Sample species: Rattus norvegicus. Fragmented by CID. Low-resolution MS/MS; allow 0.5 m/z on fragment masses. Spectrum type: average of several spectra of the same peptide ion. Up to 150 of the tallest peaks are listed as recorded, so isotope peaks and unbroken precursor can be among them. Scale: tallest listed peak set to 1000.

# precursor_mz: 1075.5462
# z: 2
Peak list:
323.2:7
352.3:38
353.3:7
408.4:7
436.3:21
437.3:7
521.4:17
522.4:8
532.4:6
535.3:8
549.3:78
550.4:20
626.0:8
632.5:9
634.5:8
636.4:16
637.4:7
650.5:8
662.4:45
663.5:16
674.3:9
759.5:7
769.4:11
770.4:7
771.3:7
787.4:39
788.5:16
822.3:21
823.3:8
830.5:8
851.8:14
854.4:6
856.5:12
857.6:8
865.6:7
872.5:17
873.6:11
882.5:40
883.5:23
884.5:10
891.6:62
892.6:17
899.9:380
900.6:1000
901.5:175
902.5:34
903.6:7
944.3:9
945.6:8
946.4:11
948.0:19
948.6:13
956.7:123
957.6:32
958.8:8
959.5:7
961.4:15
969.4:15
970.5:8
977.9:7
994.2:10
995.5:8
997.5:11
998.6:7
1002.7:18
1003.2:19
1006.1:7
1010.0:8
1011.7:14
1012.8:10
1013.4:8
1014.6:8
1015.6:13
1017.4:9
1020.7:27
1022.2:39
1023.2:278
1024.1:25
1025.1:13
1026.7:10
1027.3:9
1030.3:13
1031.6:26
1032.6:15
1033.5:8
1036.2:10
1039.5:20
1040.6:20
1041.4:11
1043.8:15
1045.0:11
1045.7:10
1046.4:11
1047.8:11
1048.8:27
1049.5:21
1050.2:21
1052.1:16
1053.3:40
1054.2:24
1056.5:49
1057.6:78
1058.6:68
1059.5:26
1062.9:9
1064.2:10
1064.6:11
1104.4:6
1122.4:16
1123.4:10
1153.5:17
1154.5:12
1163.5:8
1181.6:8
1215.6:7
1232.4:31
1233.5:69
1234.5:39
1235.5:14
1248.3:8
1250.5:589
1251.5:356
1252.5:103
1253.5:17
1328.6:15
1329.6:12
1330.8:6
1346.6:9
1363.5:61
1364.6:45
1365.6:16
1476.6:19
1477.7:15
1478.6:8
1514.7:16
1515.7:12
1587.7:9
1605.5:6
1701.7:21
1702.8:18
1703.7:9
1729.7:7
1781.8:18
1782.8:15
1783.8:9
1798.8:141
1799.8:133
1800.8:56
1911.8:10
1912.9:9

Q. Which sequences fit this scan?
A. THLPPQLLPPSFWTNNC(cam)K - confident, 99%

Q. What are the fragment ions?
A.
- 352.3: b3
- 353.3: b3 isotope
- 787.4: b7
- 788.5: b7 isotope
- 822.3: y6
- 823.3: y6 isotope
- 882.5: b8-H2O
- 899.9: y15++
- 900.6: b8
- 901.5: b8 isotope
- 956.7: y16++
- 1056.5: y8
- 1232.4: y10-H2O
- 1233.5: y10-NH3
- 1234.5: y10-NH3 isotope
- 1250.5: y10
- 1251.5: y10 isotope
- 1363.5: y11
- 1364.6: y11 isotope
- 1701.7: y14
- 1702.8: y14 isotope
- 1798.8: y15
- 1799.8: y15 isotope

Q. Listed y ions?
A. y6, y8, y10, y11, y14, y15 and y16.

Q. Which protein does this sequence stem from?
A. Sulfotransferase 1C2A (Sult1c2a, Q9WUW9), residues 108 to 125.

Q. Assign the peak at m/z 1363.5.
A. m/z 1363.5 is labelled y11, which refers to the last 11 residues (LPPSFWTNNCK), charge 1+.

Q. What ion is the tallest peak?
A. Identity of m/z 900.6: b8 - the first 8 residues (THLPPQLL), charge 1+.